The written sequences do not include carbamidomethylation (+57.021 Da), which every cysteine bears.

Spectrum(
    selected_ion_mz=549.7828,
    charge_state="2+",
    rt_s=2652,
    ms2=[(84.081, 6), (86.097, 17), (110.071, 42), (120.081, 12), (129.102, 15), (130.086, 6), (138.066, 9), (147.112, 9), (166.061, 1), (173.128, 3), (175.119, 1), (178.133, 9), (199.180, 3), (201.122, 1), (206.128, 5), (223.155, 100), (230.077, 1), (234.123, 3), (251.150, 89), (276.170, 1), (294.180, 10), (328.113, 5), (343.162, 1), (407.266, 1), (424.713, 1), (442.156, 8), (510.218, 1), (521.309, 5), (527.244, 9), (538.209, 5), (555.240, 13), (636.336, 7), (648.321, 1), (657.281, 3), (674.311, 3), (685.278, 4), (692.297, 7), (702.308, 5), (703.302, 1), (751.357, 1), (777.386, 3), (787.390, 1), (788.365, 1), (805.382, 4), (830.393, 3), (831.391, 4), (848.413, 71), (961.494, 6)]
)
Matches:
#1 HLPDDNLFK [0.99]
Calculated mass: 1097.5506 Da | Matched intensity: 88%
Marked peaks: 84.08 -> imm K-NH3, 86.10 -> imm L/I, 110.07 -> imm H, 120.08 -> imm F, 129.10 -> y1-H2O, 130.09 -> y1-NH3, 147.11 -> y1, 223.16 -> a2, 230.08 -> internal DN, 251.15 -> b2, 276.17 -> y2-H2O, 294.18 -> y2, 328.11 -> internal PDD, 343.16 -> internal DNL, 407.27 -> y3, 424.71 -> y7(2+), 442.16 -> internal PDDN, 521.31 -> y4, 555.24 -> internal PDDNL, 636.34 -> y5, 692.30 -> b6, 702.31 -> internal PDDNLF, 751.36 -> y6, 777.39 -> a7, 788.37 -> b7-NH3, 805.38 -> b7, 830.39 -> y7-H2O, 831.39 -> y7-NH3, 848.41 -> y7, 961.49 -> y8

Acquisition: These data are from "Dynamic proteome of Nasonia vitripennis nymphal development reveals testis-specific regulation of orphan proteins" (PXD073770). organism=Nasonia vitripennis. Proteolysis was carried out with trypsin. Mass spectrometer used: Q Exactive HF.